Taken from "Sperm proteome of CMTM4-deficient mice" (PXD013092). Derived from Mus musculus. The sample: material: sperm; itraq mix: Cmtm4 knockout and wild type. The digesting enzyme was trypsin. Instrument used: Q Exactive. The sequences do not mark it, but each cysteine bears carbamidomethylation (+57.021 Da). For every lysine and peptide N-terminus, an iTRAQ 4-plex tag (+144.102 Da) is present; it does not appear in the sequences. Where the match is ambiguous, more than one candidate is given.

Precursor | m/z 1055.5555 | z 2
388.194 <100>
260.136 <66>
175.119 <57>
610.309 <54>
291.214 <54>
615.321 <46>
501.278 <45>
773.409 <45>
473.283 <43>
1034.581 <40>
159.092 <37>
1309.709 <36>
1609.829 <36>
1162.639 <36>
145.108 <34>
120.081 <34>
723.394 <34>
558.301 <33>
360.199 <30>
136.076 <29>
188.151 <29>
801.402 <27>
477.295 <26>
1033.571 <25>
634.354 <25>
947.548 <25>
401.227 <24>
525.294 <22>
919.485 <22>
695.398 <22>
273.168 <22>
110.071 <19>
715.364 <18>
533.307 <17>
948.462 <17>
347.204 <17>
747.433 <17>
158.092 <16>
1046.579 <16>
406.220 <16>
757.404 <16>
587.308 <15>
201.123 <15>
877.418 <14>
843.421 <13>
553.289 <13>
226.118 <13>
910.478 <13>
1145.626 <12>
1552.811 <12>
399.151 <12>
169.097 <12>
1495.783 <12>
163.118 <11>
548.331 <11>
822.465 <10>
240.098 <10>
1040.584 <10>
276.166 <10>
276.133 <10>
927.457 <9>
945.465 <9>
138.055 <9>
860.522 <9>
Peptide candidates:
- DQLGGWFQSSLLTSVATR [99%]
PTMs: only the fixed ones | Calculated monoisotopic mass: 2109.0977 Da | Intensity explained: 60% | Cleavages seen: 16 of 17 | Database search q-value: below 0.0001 | From protein: Isoleucine--tRNA ligase, mitochondrial (Iars2, Q8BIJ6) | Position in protein: 626-643 | Species: Mus musculus | Residues the ladder does not order: S14-V15
Fragment matches: y1 175.119; y2 276.166; y3 347.204; y5 533.307; y6 634.354; y7 747.433; y8 860.522; y9 947.548; y10 1034.581; y11 1162.639; y12 1309.709; y13 1495.783; y14 1552.811; y15 1609.829; b1 260.136; b2 388.194; b3 501.278; b4 558.301; b5 615.321; b6 801.402; b7 948.462; y1-NH3 158.092; y11-NH3 1145.626; a2 360.199; a3 473.283; a6 773.409; internal SL 201.123; internal FQ 276.133; imm F 120.081; imm W 159.092; whole tag 145.108